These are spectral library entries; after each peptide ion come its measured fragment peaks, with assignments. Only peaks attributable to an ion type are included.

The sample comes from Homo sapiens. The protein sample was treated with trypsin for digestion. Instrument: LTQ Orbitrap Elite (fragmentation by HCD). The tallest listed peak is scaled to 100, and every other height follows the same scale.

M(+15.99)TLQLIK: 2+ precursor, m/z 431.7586
> 147.113(100) "y(1)"
> 130.087(81) "y(1)-NH3"
> 129.103(64) "y(1)-H2O"
> 614.424(53) "y(5)"
> 484.314(40) "y(4)-NH3"
> 260.198(39) "y(2)"
> 373.282(38) "y(3)"
> 355.235(37) "LQL internal"
> 501.340(30) "y(4)"
> 249.091(20) "b(2)"
> 325.188(15) "TLQ-H2O internal"
> 483.331(14) "y(4)-H2O"
> 221.095(13) "a(2)"
> 343.200(11) "TLQ internal"
> 362.177(11) "b(3)"
> 715.473(9) "y(6)"
> 456.283(8) "TLQL internal"
> 490.233(6) "b(4)"
> 472.225(6) "b(4)-H2O"
> 307.717(6) "y(5)++"
> 242.188(6) "y(2)-H2O"
How sure: 0.99

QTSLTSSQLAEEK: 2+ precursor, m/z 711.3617
> 992.494(100) "y(9)"
> 891.444(91) "y(8)"
> 476.238(77) "y(4)"
> 1192.617(58) "y(11)"
> 387.188(58) "y(3)-H2O"
> 129.103(56) "y(1)-H2O"
> 230.115(51) "b(2)"
> 212.103(51) "b(2)-H2O"
> 804.407(48) "y(7)"
> 258.145(47) "y(2)-H2O"
> 589.325(46) "y(5)"
> 276.157(43) "y(2)"
> 299.136(40) "b(3)-H2O"
> 147.113(38) "y(1)"
> 213.088(37) "b(2)-NH3"
> 514.252(36) "b(5)-NH3"
> 405.199(34) "y(3)"
> 815.388(32) "b(8)-H2O"
> 702.358(30) "precursor-H2O++"
> 202.120(16) "a(2)"
> 130.087(16) "y(1)-NH3"
> 215.140(14) "LT internal"
> 173.129(13) "SL-CO internal"
> 999.523(13) "b(10)-H2O"
> 700.354(12) "y(6)-NH3"
> 1105.575(12) "y(10)"
> 329.182(12) "SQL internal"
> 412.220(11) "b(4)-H2O"
> 201.088(10) "AE internal"
> 413.208(9) "b(4)-NH3"
> 458.223(9) "y(4)-H2O"
> 242.150(9) "QL internal"
> 928.474(9) "b(9)-H2O"
> 201.124(8) "SL internal"
> 197.129(8) "LT-H2O internal"
How sure: 0.99

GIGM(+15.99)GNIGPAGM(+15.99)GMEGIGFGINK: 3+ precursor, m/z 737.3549
> 635.353(100) "y(6)"
> 261.157(90) "y(2)"
> 143.119(66) "a(2)"
> 129.103(62) "y(1)-H2O"
> 805.458(54) "y(8)"
> 120.081(53) "F immonium"
> 431.263(51) "y(4)"
> 226.119(45) "GPA internal"
> 205.065(42) "GM(+15.99) internal"
> 228.135(36) "b(3)"
> 934.504(34) "y(9)"
> 147.113(31) "y(1)"
> 171.113(27) "b(2)"
> 1122.562(24) "y(11)"
> 127.087(23) "GP-CO internal"
> 262.120(23) "GFG internal"
> 130.087(22) "y(1)-NH3"
> 169.098(22) "PA internal"
> 642.296(21) "b(7)-NH3"
> 244.129(21) "y(2)-NH3"
> 262.087(20) "GM(+15.99)G internal"
> 578.333(19) "y(5)"
> 529.208(19) "b(6)-NH3"
> 155.082(18) "GP internal"
> 716.343(17) "b(8)"
> 374.241(13) "y(3)"
> 141.103(13) "PA-CO internal"
> 285.157(13) "GNI internal"
How sure: 0.90
Alternatives: GIGM(+15.99)GNIGPAGMGM(+15.99)EGIGFGINK (confidence 0.05)